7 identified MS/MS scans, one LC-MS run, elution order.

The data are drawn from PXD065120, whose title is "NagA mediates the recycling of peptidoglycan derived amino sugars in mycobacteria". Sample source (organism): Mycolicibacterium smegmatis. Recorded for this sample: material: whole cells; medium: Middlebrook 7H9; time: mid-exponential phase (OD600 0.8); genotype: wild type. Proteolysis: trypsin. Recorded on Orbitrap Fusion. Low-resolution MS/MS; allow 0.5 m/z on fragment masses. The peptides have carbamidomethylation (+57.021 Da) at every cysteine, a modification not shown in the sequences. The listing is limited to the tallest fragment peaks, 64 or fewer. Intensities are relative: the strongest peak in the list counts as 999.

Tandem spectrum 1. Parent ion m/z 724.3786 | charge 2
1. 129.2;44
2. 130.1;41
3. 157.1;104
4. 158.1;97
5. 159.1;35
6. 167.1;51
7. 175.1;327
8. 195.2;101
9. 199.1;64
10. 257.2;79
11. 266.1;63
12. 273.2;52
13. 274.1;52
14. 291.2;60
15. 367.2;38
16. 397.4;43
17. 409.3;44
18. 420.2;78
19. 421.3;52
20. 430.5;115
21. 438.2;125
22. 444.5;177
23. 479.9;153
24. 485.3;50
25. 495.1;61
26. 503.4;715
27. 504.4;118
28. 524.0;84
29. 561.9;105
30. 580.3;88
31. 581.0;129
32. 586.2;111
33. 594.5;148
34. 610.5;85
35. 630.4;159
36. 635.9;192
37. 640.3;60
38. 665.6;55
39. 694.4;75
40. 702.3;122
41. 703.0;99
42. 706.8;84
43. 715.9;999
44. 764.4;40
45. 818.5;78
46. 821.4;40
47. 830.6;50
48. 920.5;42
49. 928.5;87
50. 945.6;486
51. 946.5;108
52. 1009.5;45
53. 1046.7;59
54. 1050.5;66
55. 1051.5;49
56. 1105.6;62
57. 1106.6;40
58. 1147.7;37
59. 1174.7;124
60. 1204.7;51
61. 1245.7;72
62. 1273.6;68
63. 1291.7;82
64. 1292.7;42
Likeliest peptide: RSVGTELSDTQVR
Assignment confidence: 0.99
Matched intensity: 40%; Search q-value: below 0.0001
Identified fragments:
129.2  a1
175.1  y1
257.2  y2-NH3
485.3  y4-H2O
503.4  y4
504.4  y4 isotope
524.0  b10 2+
630.4  b6
818.5  y7
830.6  b8
928.5  b9-NH3
945.6  b9
946.5  b9 isotope
1046.7  b10
1105.6  y10
1106.6  y10 isotope
1174.7  b11
1204.7  y11
1245.7  a12
1291.7  y12
1292.7  y12 isotope

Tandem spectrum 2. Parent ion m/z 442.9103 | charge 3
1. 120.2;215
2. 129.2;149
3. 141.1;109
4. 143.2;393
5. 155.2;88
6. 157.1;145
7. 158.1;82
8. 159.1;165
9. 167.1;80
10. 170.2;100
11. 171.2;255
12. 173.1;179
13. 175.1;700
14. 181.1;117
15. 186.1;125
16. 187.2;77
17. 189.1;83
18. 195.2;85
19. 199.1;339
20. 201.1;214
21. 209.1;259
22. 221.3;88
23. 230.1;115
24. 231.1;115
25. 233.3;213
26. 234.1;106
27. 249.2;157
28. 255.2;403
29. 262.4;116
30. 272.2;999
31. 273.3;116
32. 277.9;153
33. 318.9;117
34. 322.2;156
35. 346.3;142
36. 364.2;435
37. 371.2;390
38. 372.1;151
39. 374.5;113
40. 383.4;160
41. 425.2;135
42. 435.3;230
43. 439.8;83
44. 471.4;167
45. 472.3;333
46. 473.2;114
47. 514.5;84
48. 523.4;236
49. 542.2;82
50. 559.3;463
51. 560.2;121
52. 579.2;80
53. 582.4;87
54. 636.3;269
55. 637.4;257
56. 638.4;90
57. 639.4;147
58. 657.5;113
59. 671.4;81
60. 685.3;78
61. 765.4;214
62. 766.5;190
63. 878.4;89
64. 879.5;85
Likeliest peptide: LLHAFGESTVPR
Assignment confidence: 0.99
Matched intensity: 43%; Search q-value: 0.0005; Organism: Mycolicibacterium smegmatis
Identified fragments:
157.1  y1-H2O
175.1  y1
186.1  y3 2+
199.1  a2
255.2  y2-NH3
272.2  y2
364.2  b3
371.2  y3
435.3  b4
472.3  y4
473.2  y4 isotope
559.3  y5
560.2  y5 isotope
582.4  b5
639.4  b6
671.4  y6-NH3

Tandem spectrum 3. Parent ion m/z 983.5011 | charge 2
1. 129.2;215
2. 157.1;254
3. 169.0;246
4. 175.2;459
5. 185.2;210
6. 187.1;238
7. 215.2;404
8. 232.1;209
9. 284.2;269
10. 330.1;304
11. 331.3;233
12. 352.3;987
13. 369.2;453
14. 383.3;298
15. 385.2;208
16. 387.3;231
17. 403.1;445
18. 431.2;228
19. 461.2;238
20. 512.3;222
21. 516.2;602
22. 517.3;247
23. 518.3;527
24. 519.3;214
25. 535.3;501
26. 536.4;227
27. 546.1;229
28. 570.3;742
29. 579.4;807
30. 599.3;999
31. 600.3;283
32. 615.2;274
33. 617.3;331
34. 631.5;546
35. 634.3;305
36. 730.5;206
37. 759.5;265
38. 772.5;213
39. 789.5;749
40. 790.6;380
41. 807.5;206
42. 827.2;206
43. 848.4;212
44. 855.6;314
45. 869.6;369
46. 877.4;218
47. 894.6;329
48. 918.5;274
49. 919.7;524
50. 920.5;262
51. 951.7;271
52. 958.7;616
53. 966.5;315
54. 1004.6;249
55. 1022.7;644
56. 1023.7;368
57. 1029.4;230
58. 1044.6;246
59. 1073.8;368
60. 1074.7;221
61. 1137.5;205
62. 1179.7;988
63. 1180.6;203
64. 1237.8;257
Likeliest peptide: VDDTDAIVDPVKVPM(ox)AHK
Assignment confidence: 0.99
Matched intensity: 24%; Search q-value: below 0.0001; Organism: Mycolicibacterium smegmatis
Identified fragments:
129.2  y1-H2O
187.1  a2
215.2  b2
284.2  y2
330.1  b3
431.2  b4
518.3  a5
546.1  b5
599.3  y5
600.3  y5 isotope
617.3  b6
730.5  b7
1022.7  y9
1023.7  y9 isotope
1137.5  y10

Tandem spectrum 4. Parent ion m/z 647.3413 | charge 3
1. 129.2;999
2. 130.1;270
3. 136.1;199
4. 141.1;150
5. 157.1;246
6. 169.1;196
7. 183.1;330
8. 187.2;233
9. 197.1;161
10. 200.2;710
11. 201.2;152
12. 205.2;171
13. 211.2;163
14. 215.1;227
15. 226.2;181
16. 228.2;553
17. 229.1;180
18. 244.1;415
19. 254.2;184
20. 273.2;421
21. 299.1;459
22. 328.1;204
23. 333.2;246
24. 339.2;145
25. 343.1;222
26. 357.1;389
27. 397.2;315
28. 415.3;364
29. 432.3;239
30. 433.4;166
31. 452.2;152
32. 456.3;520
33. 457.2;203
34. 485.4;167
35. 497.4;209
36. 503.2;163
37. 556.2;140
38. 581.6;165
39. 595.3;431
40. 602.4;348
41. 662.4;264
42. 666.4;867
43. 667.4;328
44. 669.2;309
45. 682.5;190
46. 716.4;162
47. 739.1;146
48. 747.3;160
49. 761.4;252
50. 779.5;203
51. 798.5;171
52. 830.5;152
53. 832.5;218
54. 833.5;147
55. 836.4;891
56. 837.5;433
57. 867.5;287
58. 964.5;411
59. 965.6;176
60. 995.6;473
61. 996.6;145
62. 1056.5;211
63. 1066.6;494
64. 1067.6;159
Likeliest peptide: KVGVLGAGM(ox)M(ox)GAGIAYVSAR
Assignment confidence: 0.99
Matched intensity: 37%; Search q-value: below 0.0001; Organism: Mycolicibacterium smegmatis
Identified fragments:
136.1  immonium Y
157.1  y1-H2O
200.2  a2
228.2  b2
333.2  y3
415.3  b9 2+
432.3  y4
497.4  b5
556.2  y11 2+
595.3  y5
666.4  y6
667.4  y6 isotope
682.5  b8
761.4  y7-H2O
836.4  y8
837.5  y8 isotope
964.5  y10
965.6  y10 isotope

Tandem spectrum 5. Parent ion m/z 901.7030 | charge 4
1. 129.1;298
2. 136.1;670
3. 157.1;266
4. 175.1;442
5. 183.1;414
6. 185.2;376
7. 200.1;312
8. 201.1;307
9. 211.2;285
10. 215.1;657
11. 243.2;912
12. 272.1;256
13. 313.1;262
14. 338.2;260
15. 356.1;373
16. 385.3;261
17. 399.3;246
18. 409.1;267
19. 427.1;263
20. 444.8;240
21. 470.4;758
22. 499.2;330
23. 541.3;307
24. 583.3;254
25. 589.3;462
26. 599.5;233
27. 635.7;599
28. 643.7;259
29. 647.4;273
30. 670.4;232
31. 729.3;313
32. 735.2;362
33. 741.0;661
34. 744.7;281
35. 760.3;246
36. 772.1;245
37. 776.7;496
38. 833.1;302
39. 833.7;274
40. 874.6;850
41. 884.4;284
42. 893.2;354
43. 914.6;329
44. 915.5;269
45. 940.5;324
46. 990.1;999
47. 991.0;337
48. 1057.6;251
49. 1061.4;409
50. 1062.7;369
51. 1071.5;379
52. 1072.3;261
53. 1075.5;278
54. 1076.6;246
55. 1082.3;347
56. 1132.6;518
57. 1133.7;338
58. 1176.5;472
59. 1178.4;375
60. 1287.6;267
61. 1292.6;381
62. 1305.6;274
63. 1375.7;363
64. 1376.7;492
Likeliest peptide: AIQLHPQCHGQPIALTVNYVAPIADGDFDVDTK
Assignment confidence: 0.90
Matched intensity: 25%; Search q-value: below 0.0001; Organism: Mycolicibacterium smegmatis
Identified fragments:
129.1  y1-H2O
136.1  immonium Y
157.1  a2 or b3 2+
185.2  b2
313.1  b3
409.1  b4-NH3
741.0  b13 2+
776.7  b14 2+
833.1  b15 2+
990.1  b18 2+
1062.7  y20 2+
1071.5  b19 2+
1082.3  y10
1292.6  y12

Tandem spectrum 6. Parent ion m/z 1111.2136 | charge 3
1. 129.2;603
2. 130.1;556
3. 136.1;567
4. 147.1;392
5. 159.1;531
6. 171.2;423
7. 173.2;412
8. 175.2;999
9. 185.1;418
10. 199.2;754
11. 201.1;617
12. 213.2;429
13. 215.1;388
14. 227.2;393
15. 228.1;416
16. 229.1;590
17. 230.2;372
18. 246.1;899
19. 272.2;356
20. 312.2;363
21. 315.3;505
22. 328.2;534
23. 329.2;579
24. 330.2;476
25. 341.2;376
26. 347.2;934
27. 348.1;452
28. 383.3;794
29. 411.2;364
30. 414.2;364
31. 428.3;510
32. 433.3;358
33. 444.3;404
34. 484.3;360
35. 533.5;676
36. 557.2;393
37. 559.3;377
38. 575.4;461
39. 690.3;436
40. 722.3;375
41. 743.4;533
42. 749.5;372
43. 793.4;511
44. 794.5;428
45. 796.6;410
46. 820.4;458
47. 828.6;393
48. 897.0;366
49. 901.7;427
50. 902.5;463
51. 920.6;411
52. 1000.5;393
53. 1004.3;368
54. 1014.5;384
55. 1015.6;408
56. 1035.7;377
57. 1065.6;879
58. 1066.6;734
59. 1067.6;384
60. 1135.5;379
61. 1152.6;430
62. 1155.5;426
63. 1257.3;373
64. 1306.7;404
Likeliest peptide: MNTLDFVDQASLRDDIPTFSPGDTVNVHVK
Assignment confidence: 0.90
Matched intensity: 27%; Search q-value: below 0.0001; Organism: Mycolicibacterium smegmatis
Identified fragments:
129.2  y1-H2O
147.1  y1
228.1  b2-H2O or y2-H2O
246.1  b2 or y2
329.2  b3-H2O
347.2  b3
383.3  y3
575.4  b5
722.3  b6
796.6  y7
1065.6  y10
1066.6  y10 isotope
1135.5  b10
1152.6  y11

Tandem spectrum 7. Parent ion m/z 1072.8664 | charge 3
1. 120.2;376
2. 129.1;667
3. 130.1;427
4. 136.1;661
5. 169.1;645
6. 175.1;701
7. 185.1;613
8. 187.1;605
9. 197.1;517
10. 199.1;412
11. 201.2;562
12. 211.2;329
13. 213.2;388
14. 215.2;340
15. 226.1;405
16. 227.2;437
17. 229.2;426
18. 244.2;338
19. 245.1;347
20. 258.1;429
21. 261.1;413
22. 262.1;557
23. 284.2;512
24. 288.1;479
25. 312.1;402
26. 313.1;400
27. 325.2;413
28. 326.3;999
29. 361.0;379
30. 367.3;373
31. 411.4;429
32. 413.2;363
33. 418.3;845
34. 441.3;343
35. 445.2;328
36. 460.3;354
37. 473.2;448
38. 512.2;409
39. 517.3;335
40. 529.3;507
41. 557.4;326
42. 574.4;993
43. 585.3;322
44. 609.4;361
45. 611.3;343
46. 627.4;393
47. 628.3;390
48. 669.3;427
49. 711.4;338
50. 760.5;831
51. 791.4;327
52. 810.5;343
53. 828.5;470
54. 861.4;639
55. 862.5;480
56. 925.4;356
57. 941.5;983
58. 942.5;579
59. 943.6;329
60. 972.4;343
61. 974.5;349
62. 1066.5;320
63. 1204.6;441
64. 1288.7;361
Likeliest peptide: LFGATHTVNPNTTDPVEFATELTWGVGVDK
Assignment confidence: 0.90
Matched intensity: 27%; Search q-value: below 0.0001; Organism: Mycolicibacterium smegmatis
Identified fragments:
120.2  immonium F
129.1  y1-H2O
262.1  y2
418.3  y4
517.3  y5
574.4  y6
627.4  b6
760.5  y7
861.4  y8
941.5  b9
942.5  b9 isotope
974.5  y9
1204.6  y11